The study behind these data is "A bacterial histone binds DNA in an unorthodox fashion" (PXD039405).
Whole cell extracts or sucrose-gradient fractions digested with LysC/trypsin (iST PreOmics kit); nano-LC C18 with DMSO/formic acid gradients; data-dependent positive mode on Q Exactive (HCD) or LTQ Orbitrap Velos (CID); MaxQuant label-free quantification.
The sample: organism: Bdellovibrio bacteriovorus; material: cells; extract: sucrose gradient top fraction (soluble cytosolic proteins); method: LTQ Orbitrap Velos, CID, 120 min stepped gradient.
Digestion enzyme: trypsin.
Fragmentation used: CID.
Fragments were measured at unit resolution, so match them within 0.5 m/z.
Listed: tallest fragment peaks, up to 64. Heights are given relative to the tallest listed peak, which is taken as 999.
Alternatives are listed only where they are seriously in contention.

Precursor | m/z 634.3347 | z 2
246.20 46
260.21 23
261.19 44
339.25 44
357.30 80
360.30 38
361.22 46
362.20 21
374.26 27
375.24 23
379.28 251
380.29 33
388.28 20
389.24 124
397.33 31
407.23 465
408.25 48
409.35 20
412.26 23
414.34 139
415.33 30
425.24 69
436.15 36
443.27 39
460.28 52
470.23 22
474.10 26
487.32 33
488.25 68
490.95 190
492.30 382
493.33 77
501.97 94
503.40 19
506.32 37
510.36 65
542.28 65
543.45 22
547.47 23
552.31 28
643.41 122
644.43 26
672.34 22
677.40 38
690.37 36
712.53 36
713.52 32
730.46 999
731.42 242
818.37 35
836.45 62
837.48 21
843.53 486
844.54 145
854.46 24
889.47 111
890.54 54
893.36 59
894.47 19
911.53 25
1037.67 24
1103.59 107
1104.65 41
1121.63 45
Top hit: ETGHISTQGPLK
Estimated confidence: 0.99
Competing matches: none in contention
Modifications: none
Elemental formula: C54H90N16O19
Monoisotopic mass: 1266.6568 Da
Intensity explained: 61%
Source protein: Lipoprotein (B9G79_01405, A0A1Z3N4A5)
Protein positions: 551-562
Residues whose order the peaks leave open: E1-T2, P10-K12
Interpreted peaks:
246.20 46 unknown
260.21 23 unknown
261.19 44 unknown
339.25 44 y3-H2O
357.30 80 y3
360.30 38 unknown
361.22 46 unknown
362.20 21 unknown
374.26 27 unknown
375.24 23 unknown
379.28 251 unknown
380.29 33 unknown
388.28 20 unknown
389.24 124 unknown
397.33 31 unknown
407.23 465 b4-H2O
408.25 48 b4-H2O iso1
409.35 20 unknown
412.26 23 unknown
414.34 139 y4
415.33 30 y4 iso1
425.24 69 b4
436.15 36 unknown
443.27 39 unknown
460.28 52 unknown
470.23 22 unknown
474.10 26 unknown
487.32 33 unknown
488.25 68 unknown
490.95 190 y9^2+
492.30 382 unknown
493.33 77 unknown
501.97 94 unknown
503.40 19 unknown
506.32 37 unknown
510.36 65 unknown
542.28 65 y5
543.45 22 y5 iso1
547.47 23 unknown
552.31 28 unknown
643.41 122 y6
644.43 26 y6 iso1
672.34 22 unknown
677.40 38 unknown
690.37 36 unknown
712.53 36 y7-H2O
713.52 32 unknown
730.46 999 y7
731.42 242 y7 iso1
818.37 35 unknown
836.45 62 b8-H2O
837.48 21 unknown
843.53 486 y8
844.54 145 y8 iso1
854.46 24 b8
889.47 111 unknown
890.54 54 unknown
893.36 59 b9-H2O
894.47 19 unknown
911.53 25 b9
1037.67 24 y10
1103.59 107 b11-H2O
1104.65 41 unknown
1121.63 45 unknown